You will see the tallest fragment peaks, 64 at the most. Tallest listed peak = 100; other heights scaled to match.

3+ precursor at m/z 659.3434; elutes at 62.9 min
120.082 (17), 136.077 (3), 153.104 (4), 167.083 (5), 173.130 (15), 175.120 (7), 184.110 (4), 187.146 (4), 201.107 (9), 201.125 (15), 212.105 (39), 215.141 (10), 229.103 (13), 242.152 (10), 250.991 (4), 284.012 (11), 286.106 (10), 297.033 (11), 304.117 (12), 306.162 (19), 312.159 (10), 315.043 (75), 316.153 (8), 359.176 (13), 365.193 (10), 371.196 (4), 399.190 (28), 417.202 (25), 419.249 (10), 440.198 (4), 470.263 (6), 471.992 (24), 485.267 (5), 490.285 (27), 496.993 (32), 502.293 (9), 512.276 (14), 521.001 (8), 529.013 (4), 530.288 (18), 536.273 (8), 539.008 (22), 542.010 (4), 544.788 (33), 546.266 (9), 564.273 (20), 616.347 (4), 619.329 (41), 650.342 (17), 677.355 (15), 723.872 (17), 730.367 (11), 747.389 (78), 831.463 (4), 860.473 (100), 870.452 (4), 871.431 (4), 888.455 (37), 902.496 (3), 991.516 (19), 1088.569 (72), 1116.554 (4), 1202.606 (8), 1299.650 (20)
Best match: ISDTIFPNPMLQEAIRM (0.99)
Molecular formula: C87H142N22O26S2 | Share of listed intensity explained: 73% | Bonds covered: 14 of 16 | Taxon: Homo sapiens | Stretches of unproven order: I1-S2, R16-M17
What each peak is: y2 +RM 306.162, y3 +I 419.249, y4 +A 490.285, y5 +E 619.329, y6 +Q 747.389, y7 +L 860.473, y8 +M 991.516, y9 +P 1088.569, y9^2 544.788, y10 +N 1202.606, y11^2 +P 650.342, y12^2 +F 723.872, b2 +IS 201.125, b3 +D 316.153, b4 +T 417.202, b5 +I 530.288, b6 +F 677.355, b8 +PN 888.455, b10 +PM 1116.554, y6-NH3 730.367, y6-H2O^2 365.193, y9-NH3^2 536.273, b4-H2O 399.190, b5-H2O 512.276, b8-H2O 870.452, b8-NH3 871.431, a2 173.130, a5 502.293, PN-CO internal 184.110, TI-CO internal 187.146, PM-CO internal 201.107, PN internal 212.105, TI internal 215.141, PM internal 229.103, LQ internal 242.152, SDT-H2O internal 286.106, SDT internal 304.117, FPN internal 359.176, LQE internal 371.196, PNPM internal 440.198, imm(F) 120.082

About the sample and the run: Species sampled: Homo sapiens. Dissociation method: HCD.